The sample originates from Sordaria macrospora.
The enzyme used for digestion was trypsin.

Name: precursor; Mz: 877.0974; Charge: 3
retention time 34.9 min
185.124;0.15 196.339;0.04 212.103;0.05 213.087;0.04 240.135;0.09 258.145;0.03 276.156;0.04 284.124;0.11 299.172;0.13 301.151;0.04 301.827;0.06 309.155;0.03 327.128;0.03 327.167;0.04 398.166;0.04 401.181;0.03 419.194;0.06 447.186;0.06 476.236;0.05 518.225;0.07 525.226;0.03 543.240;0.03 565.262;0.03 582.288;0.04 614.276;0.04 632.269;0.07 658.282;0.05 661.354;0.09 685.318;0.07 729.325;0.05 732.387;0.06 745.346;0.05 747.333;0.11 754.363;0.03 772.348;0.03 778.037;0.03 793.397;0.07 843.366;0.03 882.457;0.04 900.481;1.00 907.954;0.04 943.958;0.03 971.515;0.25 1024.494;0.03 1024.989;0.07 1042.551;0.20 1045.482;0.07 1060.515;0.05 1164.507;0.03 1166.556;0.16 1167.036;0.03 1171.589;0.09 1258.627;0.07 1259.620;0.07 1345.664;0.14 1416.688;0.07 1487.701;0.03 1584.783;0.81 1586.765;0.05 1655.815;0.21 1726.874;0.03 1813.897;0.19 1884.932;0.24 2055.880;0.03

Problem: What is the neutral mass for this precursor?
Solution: (m/z − 1.00728) × 3 = 2628.270 Da.

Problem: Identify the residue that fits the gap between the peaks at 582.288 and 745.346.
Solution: Taking the difference yields 163.058, in agreement with tyrosine (Y), residue mass 163.063.

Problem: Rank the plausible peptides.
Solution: IANPDAYASAAPAASSEAAPAAGKAEEK
Certainty: near certain, 99%

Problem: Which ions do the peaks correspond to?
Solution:
212.103 → int. NP
213.087 → int. PD
240.135 → int. AAP
258.145 → y2-H2O
276.156 → y2
284.124 → int. PDA
299.172 → b3
301.151 → int. ASAA
327.128 → int. NPD
327.167 → int. SAAP
398.166 → int. ANPD
447.186 → int. PDAY
476.236 → y4
518.225 → int. PDAYA
543.240 → int. PAASSE
565.262 → b6-NH3
582.288 → b6
661.354 → y6
732.387 → y7
745.346 → b7
882.457 → y9-H2O
900.481 → y9
971.515 → y10
1024.494 → y22++
1024.989 → y22++ 13C
1042.551 → y11
1045.482 → b11
1171.589 → y12
1258.627 → y13
1259.620 → y13 13C
1345.664 → y14
1416.688 → y15
1584.783 → y17
1655.815 → y18
1726.874 → y19
1813.897 → y20
1884.932 → y21

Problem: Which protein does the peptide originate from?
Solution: 60S acidic ribosomal protein P0 (SMACR_00356, A0A8S8ZQ76), residues 267 to 294.

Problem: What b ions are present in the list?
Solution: b3, b6, b7 and b11.

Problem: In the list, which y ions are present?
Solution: y2, y4, y6, y7, y9, y10, y11, y12, y13, y14, y15, y17, y18, y19, y20, y21 and y22.

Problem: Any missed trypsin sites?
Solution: 1: after K24.